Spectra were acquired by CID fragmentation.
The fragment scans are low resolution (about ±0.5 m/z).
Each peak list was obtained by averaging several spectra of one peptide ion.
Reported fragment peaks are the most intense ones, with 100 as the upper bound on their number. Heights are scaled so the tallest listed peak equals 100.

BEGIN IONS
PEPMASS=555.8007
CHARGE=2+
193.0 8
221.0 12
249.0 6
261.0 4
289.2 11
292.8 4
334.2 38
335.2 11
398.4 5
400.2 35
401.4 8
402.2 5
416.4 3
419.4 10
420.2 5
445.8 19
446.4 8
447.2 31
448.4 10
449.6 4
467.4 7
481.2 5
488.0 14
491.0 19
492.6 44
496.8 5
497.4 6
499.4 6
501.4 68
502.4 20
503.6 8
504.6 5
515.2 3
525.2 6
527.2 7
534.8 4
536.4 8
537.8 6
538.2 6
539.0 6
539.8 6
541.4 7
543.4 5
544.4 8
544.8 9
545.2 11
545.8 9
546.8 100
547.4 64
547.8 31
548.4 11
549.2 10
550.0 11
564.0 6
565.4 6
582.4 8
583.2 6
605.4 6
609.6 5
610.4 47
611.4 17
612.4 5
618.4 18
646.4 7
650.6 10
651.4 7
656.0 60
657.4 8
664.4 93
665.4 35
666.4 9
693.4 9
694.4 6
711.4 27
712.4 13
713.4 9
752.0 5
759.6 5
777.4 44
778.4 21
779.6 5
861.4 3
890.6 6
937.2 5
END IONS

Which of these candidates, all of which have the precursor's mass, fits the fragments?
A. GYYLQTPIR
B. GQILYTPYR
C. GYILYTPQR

Result: C, GYILYTPQR.

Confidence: almost certain
Matched peaks: y3 = 400.2, y4 = 501.4, y5 = 664.4, y6 = 777.4, y7 = 890.6, y7(2+) = 445.8, b2 = 221.0, b3 = 334.2, b4 = 447.2, b5 = 610.4, b6 = 711.4, y5-18 = 646.4, b6-18 = 693.4, a2 = 193.0, parent-18(2+) = 546.8, y3 iso1 = 401.4, b4 iso1 = 448.4, y4 iso1 = 502.4, b5 iso1 = 611.4, y5 iso1 = 665.4, b6 iso1 = 712.4, y6 iso1 = 778.4